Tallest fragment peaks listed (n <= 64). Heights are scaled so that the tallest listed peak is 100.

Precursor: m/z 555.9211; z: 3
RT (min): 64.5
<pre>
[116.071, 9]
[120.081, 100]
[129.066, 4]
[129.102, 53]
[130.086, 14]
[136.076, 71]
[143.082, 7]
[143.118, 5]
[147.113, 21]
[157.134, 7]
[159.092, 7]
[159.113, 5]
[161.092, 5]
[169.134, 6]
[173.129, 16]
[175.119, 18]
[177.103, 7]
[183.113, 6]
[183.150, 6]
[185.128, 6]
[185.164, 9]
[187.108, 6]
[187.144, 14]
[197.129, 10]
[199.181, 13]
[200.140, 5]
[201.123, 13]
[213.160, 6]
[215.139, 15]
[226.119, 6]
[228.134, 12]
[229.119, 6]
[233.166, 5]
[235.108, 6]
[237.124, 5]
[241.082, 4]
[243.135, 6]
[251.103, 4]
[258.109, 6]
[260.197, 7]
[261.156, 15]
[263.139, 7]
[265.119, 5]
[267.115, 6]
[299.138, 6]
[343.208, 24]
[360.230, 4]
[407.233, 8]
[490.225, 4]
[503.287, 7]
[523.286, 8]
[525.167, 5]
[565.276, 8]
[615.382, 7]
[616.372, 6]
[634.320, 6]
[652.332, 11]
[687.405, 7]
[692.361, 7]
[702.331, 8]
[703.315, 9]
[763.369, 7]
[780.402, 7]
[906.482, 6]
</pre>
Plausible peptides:
#1 LTYMDDFQEYVNK	0.99
Share of listed intensity explained: 52%; Backbone bonds with an ion: 6 of 12; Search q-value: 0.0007; Precursor neutral mass: 1664.741 Da
Fragment assignments:
<pre>
[116.071, 9] <?>
[120.081, 100] <Imm-F>
[129.066, 4] <?>
[129.102, 53] <y1-H2O>
[130.086, 14] <y1-NH3>
[136.076, 71] <Imm-Y>
[143.082, 7] <?>
[143.118, 5] <?>
[147.113, 21] <y1>
[157.134, 7] <?>
[159.092, 7] <?>
[159.113, 5] <?>
[161.092, 5] <?>
[169.134, 6] <?>
[173.129, 16] <?>
[175.119, 18] <?>
[177.103, 7] <?>
[183.113, 6] <?>
[183.150, 6] <?>
[185.128, 6] <?>
[185.164, 9] <?>
[187.108, 6] <?>
[187.144, 14] <a2>
[197.129, 10] <b2-H2O>
[199.181, 13] <?>
[200.140, 5] <?>
[201.123, 13] <?>
[213.160, 6] <?>
[215.139, 15] <b2>
[226.119, 6] <?>
[228.134, 12] <?>
[229.119, 6] <?>
[233.166, 5] <?>
[235.108, 6] <?>
[237.124, 5] <int TY-CO>
[241.082, 4] <?>
[243.135, 6] <?>
[251.103, 4] <?>
[258.109, 6] <int QE>
[260.197, 7] <?>
[261.156, 15] <y2>
[263.139, 7] <int YV>
[265.119, 5] <int TY>
[267.115, 6] <?>
[299.138, 6] <?>
[343.208, 24] <?>
[360.230, 4] <y3>
[407.233, 8] <?>
[490.225, 4] <?>
[503.287, 7] <?>
[523.286, 8] <y4>
[525.167, 5] <int YMDD>
[565.276, 8] <?>
[615.382, 7] <?>
[616.372, 6] <?>
[634.320, 6] <y5-H2O>
[652.332, 11] <y5>
[687.405, 7] <?>
[692.361, 7] <?>
[702.331, 8] <?>
[703.315, 9] <?>
[763.369, 7] <y6-NH3>
[780.402, 7] <?>
[906.482, 6] <?>
</pre>

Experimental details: Biological source: Maribacter sp. MAR_2009_72. Experimental condition: strain: MAR_2009_72 (DSM 29384); material: cells; medium: HaHa_100V with 0.3 g/L casamino acids; treatment: galactose; dose: 2 g/L; time: harvest at OD600 0.25. Digestion protease: trypsin. Peptides were fragmented with HCD and the spectra were recorded on Q Exactive HF.